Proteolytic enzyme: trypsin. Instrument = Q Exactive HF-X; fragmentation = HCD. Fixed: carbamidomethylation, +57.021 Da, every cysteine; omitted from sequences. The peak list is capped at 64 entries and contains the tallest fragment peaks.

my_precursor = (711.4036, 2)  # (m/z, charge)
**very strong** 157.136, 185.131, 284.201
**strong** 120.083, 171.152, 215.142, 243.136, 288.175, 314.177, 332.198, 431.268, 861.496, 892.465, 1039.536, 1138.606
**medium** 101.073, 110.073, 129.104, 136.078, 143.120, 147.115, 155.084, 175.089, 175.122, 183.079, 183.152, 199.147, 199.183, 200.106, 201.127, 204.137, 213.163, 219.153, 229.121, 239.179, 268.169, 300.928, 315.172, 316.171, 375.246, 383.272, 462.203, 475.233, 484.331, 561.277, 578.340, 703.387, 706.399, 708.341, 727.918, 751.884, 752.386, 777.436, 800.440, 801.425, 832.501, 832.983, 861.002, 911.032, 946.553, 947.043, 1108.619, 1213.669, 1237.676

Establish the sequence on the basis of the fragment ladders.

The precursor ion (m/z 711.4036, charge 2+) has a neutral mass of 1420.793 Da.

Reading the y ions from the C-terminus, with water plus a proton (19.018) as the start:
y1 147.115: +128.097 = K
y2 204.137: +57.022 = G
y3 332.198: +128.061 = Q
y4 431.268: +99.070 = V
y5 578.340: +147.072 = F
y6 706.399: +128.059 = Q
y7 777.436: +71.037 = A
y8 892.465: +115.029 = D
y9 1039.536: +147.071 = F
y10 1138.606: +99.070 = V
y11 1237.676: +99.070 = V
Step from the last y ion to MH+: 184.12 = perhaps A + L/I (order unknown)

The b series is read from the N-terminus and starts from a proton (1.007):
b2 185.131: +184.124 = perhaps A + L/I (order unknown)
b3 284.201: +99.070 = V
b4 383.272: +99.071 = V

The steps fix <184.124>VVFDAQFVQGK, where a mass stands for residues that they leave open.

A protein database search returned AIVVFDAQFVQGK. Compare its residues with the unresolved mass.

The gap of 184.124 is AI, calculated 184.121.
Its calculated mass is 1420.771 Da, and the precursor gives 1420.793.

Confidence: high, 99%
Identified fragments: 147.115 y1, 204.137 y2, 332.198 y3, 431.268 y4, 578.340 y5, 706.399 y6, 777.436 y7, 892.465 y8, 1039.536 y9, 1138.606 y10, 1237.676 y11, 185.131 b2, 284.201 b3, 383.272 b4, 129.104 y1-H2O, 315.172 y3-NH3, 157.136 a2, 171.152 int VV-CO, 199.147 int VV, 200.106 int AQ, 213.163 int IV, 462.203 int FDAQ, 101.073 imm(Q), 120.083 imm(F)